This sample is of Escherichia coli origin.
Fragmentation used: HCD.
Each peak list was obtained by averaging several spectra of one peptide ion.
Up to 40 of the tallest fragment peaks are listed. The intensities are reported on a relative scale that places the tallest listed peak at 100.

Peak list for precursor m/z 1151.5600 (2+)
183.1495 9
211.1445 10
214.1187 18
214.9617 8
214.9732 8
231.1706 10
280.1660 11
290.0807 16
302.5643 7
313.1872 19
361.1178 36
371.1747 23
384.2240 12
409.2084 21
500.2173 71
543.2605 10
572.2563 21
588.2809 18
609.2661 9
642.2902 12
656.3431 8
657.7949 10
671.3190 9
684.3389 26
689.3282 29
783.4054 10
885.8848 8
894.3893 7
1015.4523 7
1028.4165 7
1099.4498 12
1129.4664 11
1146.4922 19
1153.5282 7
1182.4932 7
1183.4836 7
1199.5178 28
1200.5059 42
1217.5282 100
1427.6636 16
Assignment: VNVAGM(ox)TPDN(deam)MAPLC(cam)EAIVAVL, fairly high, 90%
Mods: oxidation on M6, deamidation on N10 and carbamidomethylation on C15
Chemical formula: C98H164N24O33S3
Organism: Escherichia coli
Order not fixed by the main ion series: V1-N2, G5-M6, P8-A20, V21-L22
Peaks accounted for: b2 at 214.12; y2 at 231.17; b3 at 313.19; int. C(cam)EA at 361.12; int. PLC(cam) at 371.17; b4 at 384.22; int. PLC(cam)E at 500.22; b6 at 588.28; b7-H2O at 671.32; int. PLC(cam)EAI at 684.34; b7 at 689.33; b11-H2O at 1129.47; b12-H2O at 1200.51